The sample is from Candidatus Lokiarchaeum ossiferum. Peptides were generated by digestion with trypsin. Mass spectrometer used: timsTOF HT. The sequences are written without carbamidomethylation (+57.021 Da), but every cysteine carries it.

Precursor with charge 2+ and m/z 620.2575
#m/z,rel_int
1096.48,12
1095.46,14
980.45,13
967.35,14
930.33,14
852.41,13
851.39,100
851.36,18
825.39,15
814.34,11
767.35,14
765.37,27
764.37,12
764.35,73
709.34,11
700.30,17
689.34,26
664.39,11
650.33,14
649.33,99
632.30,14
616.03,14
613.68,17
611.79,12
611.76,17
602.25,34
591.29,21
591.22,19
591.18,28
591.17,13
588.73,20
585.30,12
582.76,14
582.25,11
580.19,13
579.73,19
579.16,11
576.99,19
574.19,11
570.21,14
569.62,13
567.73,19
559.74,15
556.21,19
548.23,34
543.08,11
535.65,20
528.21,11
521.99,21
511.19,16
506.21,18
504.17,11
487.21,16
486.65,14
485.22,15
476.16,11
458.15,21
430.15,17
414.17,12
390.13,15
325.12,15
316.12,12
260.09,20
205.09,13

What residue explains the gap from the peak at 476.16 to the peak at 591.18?
Observed difference: 115.02. Matching residue: aspartate (D). Residue mass: 115.03.

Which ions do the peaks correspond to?
649.33 y5 | 764.35 y6 +D | 851.39 y7 +S | 980.45 y8 +E | 1095.46 y9 +D | 548.23 y9^2 | 260.09 b3 +SGD | 476.16 b5 +ES | 591.18 b6 +D | 632.30 y5-NH3 | 567.73 y10-H2O^2 | 458.15 b5-H2O

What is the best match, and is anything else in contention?
SGDESDPNYQK (confidence 99%)

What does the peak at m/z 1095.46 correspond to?
mz=1095.46; ion=y9; description=the last 9 residues (DESDPNYQK), charge 1+

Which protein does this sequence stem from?
VWFA domain-containing protein (NEF87_002797, A0ABY6HUH9), residues 161 to 171.

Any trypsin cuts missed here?
No site was missed.